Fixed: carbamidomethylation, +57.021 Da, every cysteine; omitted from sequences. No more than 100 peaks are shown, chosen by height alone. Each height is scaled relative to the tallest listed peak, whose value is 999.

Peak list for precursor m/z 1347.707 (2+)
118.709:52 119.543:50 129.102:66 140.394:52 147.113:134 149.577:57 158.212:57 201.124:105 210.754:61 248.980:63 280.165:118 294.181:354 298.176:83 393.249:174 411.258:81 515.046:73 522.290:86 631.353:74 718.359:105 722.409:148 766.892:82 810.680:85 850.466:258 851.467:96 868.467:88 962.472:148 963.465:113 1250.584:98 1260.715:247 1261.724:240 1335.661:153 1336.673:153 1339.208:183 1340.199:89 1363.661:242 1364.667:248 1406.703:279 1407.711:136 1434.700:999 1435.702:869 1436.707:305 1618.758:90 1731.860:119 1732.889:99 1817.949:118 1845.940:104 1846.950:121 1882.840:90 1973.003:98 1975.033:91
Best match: [Gln->pyro-Glu]-QSSRPYLFSNSLAPSIIGASLEVFK [0.99]
Formula: C124H192N30O37; Calculated mass: 2693.4065 Da; Source protein: 2-amino-3-ketobutyrate coenzyme A ligase (kbl, A0A2G9II59); Species: Prevotella intermedia; Neutral mass: 2693.399 Da; Order not shown by the fragments: Q1-F8, S9-S11, P14-I16, G18-A19, S20-L21
Fragment annotation: y1-H2O = 129.102 | y1 = 147.113 | internal SL = 201.124 | internal PSI-H2O = 280.165 | y2 = 294.181 | internal PSI = 298.176 | y3 = 393.249 | internal PSII = 411.258 | y4 = 522.290 | y6 = 722.409 | y8 = 850.466 | y8 isotope = 851.467 | b8 = 962.472 | b11 = 1250.584 | y12 = 1260.715 | y12 isotope = 1261.724 | a12 = 1335.661 | a12 isotope = 1336.673 | parent-NH3++ = 1339.208 | b12 = 1363.661 | b12 isotope = 1364.667 | a13 = 1406.703 | a13 isotope = 1407.711 | b13 = 1434.700 | b13 isotope = 1435.702 | b13 2nd isotope = 1436.707 | b16 = 1731.860 | b19 = 1973.003

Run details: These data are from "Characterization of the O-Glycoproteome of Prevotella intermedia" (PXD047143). Organism(s): Prevotella intermedia ATCC 25611 = DSM 20706. Recorded for this sample: strain: ATCC 25611. Enzyme used for proteolysis: trypsin. Source instrument: Orbitrap Fusion Lumos.